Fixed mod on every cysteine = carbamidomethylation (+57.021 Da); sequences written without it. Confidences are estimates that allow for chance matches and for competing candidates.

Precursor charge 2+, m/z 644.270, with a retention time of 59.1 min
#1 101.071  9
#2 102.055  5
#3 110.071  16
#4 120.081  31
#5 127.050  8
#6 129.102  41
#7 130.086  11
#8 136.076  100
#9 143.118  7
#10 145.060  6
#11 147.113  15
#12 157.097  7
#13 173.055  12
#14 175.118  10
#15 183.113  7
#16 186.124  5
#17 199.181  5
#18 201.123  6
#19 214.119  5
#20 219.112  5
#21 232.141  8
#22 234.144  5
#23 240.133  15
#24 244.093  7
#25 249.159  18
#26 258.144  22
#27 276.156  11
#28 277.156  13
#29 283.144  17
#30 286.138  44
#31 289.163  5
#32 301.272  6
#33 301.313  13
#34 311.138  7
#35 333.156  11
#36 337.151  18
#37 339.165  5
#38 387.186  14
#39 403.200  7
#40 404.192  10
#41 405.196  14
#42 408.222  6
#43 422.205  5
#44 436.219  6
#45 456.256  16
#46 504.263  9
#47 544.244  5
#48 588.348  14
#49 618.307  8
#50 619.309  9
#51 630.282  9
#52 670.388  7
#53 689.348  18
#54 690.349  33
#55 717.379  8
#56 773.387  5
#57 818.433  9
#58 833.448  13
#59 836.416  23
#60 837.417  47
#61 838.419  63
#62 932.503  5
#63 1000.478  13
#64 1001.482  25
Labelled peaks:
175.118 y1
232.141 y2
289.163 y3
157.097 b2
286.138 b3
129.102 a2
258.144 a3
101.071 immonium Q
102.055 immonium E
110.071 immonium H
Ranked matches:
  VGEQCQHCGGR, probability 25%
  TVPCSYSGCEK, probability 15%
More than one peptide fits the precursor and some of the fragments.
Observed mass: 1286.525 Da

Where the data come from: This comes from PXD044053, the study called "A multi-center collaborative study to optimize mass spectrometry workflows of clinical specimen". Sample species: Homo sapiens. The proteins had been digested by trypsin. Fragmentation | HCD.